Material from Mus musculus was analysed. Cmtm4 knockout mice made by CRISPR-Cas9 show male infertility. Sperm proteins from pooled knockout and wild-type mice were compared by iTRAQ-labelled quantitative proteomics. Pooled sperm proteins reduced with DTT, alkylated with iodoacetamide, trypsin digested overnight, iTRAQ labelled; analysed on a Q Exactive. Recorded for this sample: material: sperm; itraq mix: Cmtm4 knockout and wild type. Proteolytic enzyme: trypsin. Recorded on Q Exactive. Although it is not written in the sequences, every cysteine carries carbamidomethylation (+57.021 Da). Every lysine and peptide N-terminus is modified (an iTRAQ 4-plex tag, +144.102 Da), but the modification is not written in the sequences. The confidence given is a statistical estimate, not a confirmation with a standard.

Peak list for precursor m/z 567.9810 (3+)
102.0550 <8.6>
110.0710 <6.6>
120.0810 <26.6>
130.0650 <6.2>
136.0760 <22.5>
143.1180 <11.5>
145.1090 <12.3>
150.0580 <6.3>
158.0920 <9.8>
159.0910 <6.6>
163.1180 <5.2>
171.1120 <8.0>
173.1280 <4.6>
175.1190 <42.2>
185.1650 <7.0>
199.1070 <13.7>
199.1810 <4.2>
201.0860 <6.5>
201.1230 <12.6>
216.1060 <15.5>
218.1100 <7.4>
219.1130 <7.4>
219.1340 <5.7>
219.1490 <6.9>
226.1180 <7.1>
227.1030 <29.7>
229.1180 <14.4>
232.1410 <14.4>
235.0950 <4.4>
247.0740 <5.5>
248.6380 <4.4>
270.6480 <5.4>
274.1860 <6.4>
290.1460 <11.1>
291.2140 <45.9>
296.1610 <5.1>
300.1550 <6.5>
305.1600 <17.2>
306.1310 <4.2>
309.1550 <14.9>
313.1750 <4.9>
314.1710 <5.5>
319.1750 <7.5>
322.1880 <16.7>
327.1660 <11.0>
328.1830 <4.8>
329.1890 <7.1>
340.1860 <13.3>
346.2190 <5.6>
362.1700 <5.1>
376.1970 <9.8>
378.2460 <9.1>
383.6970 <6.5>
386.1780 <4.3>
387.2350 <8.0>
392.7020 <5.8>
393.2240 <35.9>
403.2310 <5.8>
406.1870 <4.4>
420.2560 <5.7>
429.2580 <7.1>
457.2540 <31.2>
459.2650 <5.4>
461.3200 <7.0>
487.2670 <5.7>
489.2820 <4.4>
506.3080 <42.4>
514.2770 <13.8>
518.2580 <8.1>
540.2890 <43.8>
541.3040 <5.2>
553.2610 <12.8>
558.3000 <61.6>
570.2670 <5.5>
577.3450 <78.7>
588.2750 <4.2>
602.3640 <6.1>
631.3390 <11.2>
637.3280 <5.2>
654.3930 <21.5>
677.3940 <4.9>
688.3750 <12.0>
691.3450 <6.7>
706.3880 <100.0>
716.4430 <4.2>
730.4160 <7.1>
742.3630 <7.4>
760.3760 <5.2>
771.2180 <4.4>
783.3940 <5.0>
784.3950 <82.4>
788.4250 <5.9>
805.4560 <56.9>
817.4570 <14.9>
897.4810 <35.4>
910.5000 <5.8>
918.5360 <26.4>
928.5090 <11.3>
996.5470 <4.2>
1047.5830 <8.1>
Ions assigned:
- y1, 175.1190
- y2, 322.1880
- y3, 393.2240
- y4, 506.3080
- y5, 577.3450
- y6, 706.3880
- y7, 805.4560
- y7(2+), 403.2310
- y8, 918.5360
- y9, 1047.5830
- b1, 232.1410
- b3, 457.2540
- b4, 558.3000
- b6, 784.3950
- b7, 897.4810
- b8, 996.5470
- y1-17, 158.0920
- y2-17, 305.1600
- y3-17, 376.1970
- y4-17, 489.2820
- y6-18, 688.3750
- y7-17, 788.4250
- b4-18, 540.2890
- a3, 429.2580
- TP-28 internal, 171.1120
- TP internal, 199.1070
- EA internal, 201.0860
- VE-28 internal, 201.1230
- AF internal, 219.1130
- PQ internal, 226.1180
- PE internal, 227.1030
- VE internal, 229.1180
- EAL-18 internal, 296.1610
- VEA internal, 300.1550
- PQT-18 internal, 309.1550
- EAL internal, 314.1710
- PQT internal, 327.1660
- PEL internal, 340.1860
- PQTPE internal, 553.2610
- imm E, 102.0550
- imm F, 120.0810
- whole tag, 145.1090
Proposed peptides:
- SPQTPELVEALAFR (99%)
Mods: only the fixed ones | Monoisotopic mass: 1700.9219 Da | Precursor mass error: -0.4 ppm | Protein match: Constitutive coactivator of PPAR-gamma-like protein 1 (FAM120A, Q6A0A9) | Location: 650-663 | Species: Mus musculus | Observed mass: 1700.921 Da